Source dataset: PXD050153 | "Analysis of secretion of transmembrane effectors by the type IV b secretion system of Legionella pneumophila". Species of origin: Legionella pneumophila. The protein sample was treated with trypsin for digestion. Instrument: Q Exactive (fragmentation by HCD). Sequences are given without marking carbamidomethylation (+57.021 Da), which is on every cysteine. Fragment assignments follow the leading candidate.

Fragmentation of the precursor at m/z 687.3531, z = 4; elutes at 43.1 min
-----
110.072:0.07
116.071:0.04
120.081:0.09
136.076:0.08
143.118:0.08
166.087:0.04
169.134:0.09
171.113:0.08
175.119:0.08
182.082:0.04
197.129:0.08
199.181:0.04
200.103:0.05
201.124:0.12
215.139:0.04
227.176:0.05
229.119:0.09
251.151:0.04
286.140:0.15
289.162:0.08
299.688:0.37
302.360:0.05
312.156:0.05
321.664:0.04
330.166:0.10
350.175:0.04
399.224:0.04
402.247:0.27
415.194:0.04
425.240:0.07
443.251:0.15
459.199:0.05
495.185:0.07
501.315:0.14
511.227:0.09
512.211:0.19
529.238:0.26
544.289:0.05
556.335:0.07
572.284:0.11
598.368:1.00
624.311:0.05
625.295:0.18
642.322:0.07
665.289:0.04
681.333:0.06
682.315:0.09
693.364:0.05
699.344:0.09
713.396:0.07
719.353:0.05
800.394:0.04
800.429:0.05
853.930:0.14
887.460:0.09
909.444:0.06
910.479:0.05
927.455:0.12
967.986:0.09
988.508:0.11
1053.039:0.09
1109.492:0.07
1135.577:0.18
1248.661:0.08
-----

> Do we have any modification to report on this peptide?
No reportable modification.

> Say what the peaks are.
mz,ion
175.119,y1
289.162,y2
402.247,y3
501.315,y4
598.368,y5
299.688,y5++
713.396,y6
800.429,y7
887.460,y8
988.508,y9
1135.577,y10
1248.661,y11
693.364,y12++
853.930,y15++
910.479,y16++
967.986,y17++
1053.039,y19++
200.103,b2
415.194,b4
529.238,b5
642.322,b6
699.344,b7
927.455,b9
511.227,b5-H2O
512.211,b5-NH3
624.311,b6-H2O
625.295,b6-NH3
681.333,b7-H2O
682.315,b7-NH3
909.444,b9-H2O
143.118,internal IG-CO
169.134,internal PV-CO
171.113,internal IG
197.129,internal PV
201.124,internal LD-CO
229.119,internal LD
251.151,internal HL
286.140,internal GLD
312.156,internal DPV
399.224,internal IGLD
425.240,internal DPVI
459.199,internal GYTH
110.072,Imm-H
120.081,Imm-F
136.076,Imm-Y

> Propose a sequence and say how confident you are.
QATNNIGLDIGYTHLFTSSDPVINR, high

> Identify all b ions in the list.
b2, b4, b5, b6, b7 and b9.